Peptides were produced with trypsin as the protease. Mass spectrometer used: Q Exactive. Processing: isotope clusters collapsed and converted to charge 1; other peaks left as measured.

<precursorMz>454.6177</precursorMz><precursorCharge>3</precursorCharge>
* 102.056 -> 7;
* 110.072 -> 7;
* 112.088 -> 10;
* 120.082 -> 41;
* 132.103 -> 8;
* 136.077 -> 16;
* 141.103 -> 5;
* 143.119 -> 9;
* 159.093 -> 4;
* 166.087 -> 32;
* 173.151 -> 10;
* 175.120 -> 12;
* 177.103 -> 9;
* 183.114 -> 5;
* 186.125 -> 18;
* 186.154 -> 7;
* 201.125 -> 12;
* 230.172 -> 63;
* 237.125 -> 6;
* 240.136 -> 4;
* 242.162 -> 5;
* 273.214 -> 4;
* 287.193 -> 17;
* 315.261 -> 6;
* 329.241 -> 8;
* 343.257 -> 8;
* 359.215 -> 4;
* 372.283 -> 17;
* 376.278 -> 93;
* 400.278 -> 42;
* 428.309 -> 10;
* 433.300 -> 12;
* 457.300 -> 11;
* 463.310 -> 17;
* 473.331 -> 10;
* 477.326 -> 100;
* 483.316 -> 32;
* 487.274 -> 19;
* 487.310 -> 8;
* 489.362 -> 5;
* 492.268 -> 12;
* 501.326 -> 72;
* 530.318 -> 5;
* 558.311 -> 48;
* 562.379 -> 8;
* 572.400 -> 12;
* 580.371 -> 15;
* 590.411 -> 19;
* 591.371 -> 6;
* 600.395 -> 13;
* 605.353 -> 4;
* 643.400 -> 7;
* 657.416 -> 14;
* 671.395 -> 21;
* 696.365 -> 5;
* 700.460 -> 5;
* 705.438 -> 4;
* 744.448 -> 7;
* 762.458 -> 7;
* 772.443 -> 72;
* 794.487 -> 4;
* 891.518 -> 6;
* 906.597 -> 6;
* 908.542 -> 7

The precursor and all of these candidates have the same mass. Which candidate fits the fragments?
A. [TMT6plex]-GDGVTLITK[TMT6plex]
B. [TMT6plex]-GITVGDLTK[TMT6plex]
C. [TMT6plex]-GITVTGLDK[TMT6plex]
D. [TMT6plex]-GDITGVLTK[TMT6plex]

The answer is [TMT6plex]-GITVGDLTK[TMT6plex], option B.

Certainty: very strong, 99%
Peak assignments:
183.114 → TV-H2O internal
201.125 → TV internal
230.172 → intact tag
287.193 → b1
372.283 → a2
376.278 → y1
400.278 → b2
473.331 → a3
477.326 → y2
483.316 → b3-H2O
501.326 → b3
572.400 → y3-H2O
590.411 → y3
600.395 → b4
657.416 → b5
705.438 → y4
744.448 → y5-H2O
762.458 → y5
772.443 → b6